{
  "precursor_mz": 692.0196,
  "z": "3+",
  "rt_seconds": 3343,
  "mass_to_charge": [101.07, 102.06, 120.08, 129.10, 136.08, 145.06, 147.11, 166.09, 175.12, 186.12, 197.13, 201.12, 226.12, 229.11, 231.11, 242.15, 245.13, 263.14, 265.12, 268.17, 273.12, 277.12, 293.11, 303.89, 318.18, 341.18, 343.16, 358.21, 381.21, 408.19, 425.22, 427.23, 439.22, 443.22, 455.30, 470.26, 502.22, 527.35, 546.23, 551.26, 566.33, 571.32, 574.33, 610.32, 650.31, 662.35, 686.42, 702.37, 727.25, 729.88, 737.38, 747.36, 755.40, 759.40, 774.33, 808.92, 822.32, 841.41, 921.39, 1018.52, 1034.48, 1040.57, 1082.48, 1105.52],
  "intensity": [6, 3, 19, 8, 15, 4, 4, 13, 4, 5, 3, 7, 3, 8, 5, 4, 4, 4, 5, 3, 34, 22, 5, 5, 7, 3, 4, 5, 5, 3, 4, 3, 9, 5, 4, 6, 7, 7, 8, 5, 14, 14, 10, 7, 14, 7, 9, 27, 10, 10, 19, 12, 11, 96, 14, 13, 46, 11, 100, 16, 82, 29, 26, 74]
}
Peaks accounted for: 101.07 imm(Q); 102.06 imm(E); 120.08 imm(F); 136.08 imm(Y); 145.06 b_2; 166.09 y_1; 186.12 int(GK); 201.12 int(SI); 242.15 int(QI); 245.13 a_3; 263.14 int(VY); 265.12 int(YE-CO); 273.12 b_3; 277.12 y_2-H2O; 293.11 int(YE); 443.22 b_5; 470.26 int(PSITA); 571.32 b_6; 702.37 b_14^2; 755.40 b_8; 759.40 b_15^2; 822.32 y_6; 921.39 y_7; 1034.48 y_8; 1040.57 b_11; 1105.52 y_9
Putative peptide: SGQIGKPSITALVENVYEF with a sodium ion in place of a proton (+21.982 Da) (unlocalised)
Conf.: probable
Protein match: Uncharacterized protein (PPAR00522_LOCUS17673, A0A7S0VB51) | Location: 208-226 | Measured neutral mass: 2073.037 Da

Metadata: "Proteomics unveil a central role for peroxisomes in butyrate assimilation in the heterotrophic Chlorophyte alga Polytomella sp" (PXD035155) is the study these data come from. Derived from Polytomella sp. SAG 198.80. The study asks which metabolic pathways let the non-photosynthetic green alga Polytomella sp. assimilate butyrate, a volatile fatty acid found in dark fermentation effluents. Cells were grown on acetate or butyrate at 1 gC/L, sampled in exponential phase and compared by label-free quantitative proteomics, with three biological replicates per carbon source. Peptides were generated by digestion with trypsin. Acquisition was done on Q Exactive HF.